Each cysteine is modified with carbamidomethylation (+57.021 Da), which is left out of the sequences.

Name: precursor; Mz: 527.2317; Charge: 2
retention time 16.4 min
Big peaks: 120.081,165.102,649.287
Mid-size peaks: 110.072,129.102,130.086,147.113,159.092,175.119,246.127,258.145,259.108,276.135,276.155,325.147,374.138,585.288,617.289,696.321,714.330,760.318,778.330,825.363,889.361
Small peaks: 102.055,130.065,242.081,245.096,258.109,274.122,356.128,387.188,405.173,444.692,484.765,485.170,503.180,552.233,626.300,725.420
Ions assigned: 147.113 y1 +K; 276.155 y2 +E; 552.233 y4 +M[Oxidation]E; 649.287 y5 +P; 325.147 y5^2; 778.330 y6 +E; 276.135 b2 +FQ; 405.173 b3 +E; 129.102 y1-H2O; 130.086 y1-NH3; 258.145 y2-H2O; 387.188 y3-H2O; 585.288 y5-CH4SO; 714.330 y6-CH4SO; 760.318 y6-H2O; 889.361 y7-NH3; 444.692 y7-H2O^2; 259.108 b2-NH3; 245.096 internal PM[Oxidation]; 258.109 internal QE; 356.128 internal EPM[Oxidation]-H2O; 374.138 internal EPM[Oxidation]; 503.180 internal EPM[Oxidation]E; 102.055 imm E; 120.081 imm F
Call: FQEPM[Oxidation]EEK
Assignment confidence: 0.98
Modified residues: oxidation on M5
Calculated mass: 1052.4485 Da
Precursor error: +0.4 ppm
Bond coverage: 5 of 7
Neutral mass: 1052.449 Da
Order not fixed by the main ion series: F1-Q2, M5-E6

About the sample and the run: The protease here was trypsin. Mass spectrometer: Q Exactive HF-X.